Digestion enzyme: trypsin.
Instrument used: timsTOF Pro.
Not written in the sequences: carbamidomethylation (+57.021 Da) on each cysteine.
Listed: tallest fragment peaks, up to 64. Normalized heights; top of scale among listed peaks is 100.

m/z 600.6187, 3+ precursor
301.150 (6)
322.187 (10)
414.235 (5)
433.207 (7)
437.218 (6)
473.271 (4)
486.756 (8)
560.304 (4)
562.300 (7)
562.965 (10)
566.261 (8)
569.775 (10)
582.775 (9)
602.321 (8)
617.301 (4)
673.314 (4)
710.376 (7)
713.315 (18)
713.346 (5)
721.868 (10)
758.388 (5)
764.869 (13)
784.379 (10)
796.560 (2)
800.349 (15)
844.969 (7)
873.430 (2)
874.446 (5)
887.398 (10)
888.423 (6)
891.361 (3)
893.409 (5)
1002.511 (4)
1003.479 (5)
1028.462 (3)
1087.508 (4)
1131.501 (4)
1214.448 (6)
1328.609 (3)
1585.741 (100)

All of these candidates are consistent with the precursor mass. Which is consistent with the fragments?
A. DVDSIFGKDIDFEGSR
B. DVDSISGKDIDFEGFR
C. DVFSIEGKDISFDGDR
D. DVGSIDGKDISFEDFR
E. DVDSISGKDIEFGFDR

D - DVGSIDGKDISFEDFR. Matched b and y ion counts: 1 for A, 2 for B, 1 for C, 11 for D and 2 for E.

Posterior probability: 99%
Identified fragments: 301.150 -> internal DGK, 322.187 -> y2, 414.235 -> internal IDGK, 437.218 -> y3, 566.261 -> y4, 569.775 -> y9-H2O 2+, 673.314 -> b13-H2O 2+, 713.315 -> y5, 764.869 -> y13 2+, 784.379 -> y14-H2O 2+, 800.349 -> y6, 887.398 -> b9, 1028.462 -> y8, 1087.508 -> b11, 1328.609 -> y11, 1585.741 -> y14